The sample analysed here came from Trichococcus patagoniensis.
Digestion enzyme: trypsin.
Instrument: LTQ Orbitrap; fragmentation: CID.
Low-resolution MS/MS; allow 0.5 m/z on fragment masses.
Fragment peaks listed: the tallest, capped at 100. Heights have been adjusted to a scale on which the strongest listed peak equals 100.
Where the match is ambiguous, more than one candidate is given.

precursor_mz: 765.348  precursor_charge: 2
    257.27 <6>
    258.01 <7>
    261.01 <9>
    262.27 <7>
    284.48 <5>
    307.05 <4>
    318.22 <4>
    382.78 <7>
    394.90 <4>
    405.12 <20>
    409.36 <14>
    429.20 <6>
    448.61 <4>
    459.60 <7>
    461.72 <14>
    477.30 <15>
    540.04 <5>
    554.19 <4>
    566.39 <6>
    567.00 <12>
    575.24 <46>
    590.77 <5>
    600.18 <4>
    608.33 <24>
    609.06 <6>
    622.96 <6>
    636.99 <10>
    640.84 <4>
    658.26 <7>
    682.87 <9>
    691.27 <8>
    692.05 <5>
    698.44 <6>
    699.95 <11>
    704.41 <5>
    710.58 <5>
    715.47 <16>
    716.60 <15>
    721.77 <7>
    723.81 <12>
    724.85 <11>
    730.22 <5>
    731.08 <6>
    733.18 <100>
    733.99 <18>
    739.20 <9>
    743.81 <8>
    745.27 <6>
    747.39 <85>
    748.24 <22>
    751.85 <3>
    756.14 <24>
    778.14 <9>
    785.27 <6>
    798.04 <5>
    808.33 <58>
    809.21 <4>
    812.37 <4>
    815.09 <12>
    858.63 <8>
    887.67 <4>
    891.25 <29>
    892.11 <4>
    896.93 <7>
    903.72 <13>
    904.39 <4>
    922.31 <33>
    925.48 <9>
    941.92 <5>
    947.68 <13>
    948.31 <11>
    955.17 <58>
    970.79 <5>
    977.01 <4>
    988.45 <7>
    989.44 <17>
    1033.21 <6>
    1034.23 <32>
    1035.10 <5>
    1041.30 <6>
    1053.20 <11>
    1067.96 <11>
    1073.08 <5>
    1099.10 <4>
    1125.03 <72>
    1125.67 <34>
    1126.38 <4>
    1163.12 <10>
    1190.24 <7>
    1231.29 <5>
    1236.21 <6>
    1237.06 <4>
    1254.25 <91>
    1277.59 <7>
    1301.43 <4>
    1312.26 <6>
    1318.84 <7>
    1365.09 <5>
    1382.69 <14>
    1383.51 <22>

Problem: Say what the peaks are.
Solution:
477.30,y(4)+
608.33,y(5)+ +M
808.33,y(7)+ +SL
955.17,y(8)+ +M(+15.99)
1125.67,y(10)+ +GI
1254.25,y(11)+ +E
1382.69,y(12)+ +Q
405.12,b(3)+ +M(+15.99)QE
575.24,b(5)+ +GI
922.31,b(8)+ +M(+15.99)SL
1053.20,b(9)+ +M
1383.51,b(12)+ +QMA
258.01,b(2)-H2O+
904.39,b(8)-H2O+
756.14,parent-H2O++

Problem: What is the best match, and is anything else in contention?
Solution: M(+15.99)QEGIM(+15.99)SLMQMAK (prob. 99%)

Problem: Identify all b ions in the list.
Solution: b3, b5, b8, b9 and b12.

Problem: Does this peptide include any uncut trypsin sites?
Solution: No site was missed.

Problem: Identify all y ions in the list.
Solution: y4, y5, y7, y8, y10, y11 and y12.

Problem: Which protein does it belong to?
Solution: Acetyl-coenzyme A carboxylase carboxyl transferase subunit beta (accD, A0A2T5IKG7), residues 171 to 183.